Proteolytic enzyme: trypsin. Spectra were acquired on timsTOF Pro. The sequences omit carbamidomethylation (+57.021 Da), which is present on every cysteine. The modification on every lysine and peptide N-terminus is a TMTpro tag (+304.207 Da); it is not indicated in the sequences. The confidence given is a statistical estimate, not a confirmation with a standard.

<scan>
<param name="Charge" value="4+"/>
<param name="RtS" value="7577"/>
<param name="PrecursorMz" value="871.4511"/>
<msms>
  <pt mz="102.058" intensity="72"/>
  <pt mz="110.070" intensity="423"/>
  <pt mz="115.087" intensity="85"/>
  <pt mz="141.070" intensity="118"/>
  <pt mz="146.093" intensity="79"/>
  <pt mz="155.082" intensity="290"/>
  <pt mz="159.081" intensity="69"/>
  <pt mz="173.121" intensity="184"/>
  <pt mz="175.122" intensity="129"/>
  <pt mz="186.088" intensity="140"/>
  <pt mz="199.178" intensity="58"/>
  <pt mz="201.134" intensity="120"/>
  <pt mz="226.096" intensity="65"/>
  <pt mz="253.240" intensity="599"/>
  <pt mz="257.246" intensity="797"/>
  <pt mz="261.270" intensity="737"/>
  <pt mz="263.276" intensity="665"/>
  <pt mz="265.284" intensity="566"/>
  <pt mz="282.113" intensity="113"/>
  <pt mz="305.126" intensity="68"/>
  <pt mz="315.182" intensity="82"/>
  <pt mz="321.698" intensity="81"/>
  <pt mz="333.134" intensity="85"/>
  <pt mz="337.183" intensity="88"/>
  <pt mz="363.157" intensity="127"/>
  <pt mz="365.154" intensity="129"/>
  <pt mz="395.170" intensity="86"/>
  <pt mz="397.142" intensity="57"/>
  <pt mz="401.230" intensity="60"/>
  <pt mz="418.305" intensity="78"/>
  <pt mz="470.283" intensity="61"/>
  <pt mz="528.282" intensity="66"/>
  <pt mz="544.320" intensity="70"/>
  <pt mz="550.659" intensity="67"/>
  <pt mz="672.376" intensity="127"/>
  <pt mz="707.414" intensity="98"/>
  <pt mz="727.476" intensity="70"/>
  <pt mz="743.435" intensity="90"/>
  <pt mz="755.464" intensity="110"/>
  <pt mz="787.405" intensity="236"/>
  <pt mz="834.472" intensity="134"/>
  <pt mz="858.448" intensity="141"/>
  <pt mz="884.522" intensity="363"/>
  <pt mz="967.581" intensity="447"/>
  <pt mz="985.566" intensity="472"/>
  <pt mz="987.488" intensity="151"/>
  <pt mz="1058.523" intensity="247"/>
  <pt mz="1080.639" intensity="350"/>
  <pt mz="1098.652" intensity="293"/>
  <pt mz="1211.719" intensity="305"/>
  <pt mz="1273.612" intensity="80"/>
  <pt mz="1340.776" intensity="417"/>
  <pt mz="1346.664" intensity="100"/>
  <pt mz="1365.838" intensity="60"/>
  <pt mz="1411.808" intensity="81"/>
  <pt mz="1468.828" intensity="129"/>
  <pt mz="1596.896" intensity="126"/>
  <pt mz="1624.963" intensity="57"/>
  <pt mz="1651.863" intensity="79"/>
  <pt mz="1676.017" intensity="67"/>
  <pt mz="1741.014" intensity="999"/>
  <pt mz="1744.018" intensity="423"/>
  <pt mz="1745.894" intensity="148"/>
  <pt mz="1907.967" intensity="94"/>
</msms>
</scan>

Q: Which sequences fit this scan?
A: IHSIETLLEAGQAQNTQASQAEADQQQIR
Certainty: near certain, 99%

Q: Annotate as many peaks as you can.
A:
110.070 immonium H
175.122 y1
321.698 b3 2+
418.305 b1
544.320 y4
672.376 y5
727.476 a4
755.464 b4
787.405 y6
834.472 b13 2+
858.448 y7
884.522 b5
985.566 b6
987.488 y8
1058.523 y9
1080.639 b7-H2O
1098.652 b7
1211.719 b8
1273.612 y11
1340.776 b9
1411.808 b10
1468.828 b11
1596.896 b12

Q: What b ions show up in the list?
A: b1, b3, b4, b5, b6, b7, b8, b9, b10, b11, b12 and b13.

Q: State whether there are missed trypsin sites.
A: None present.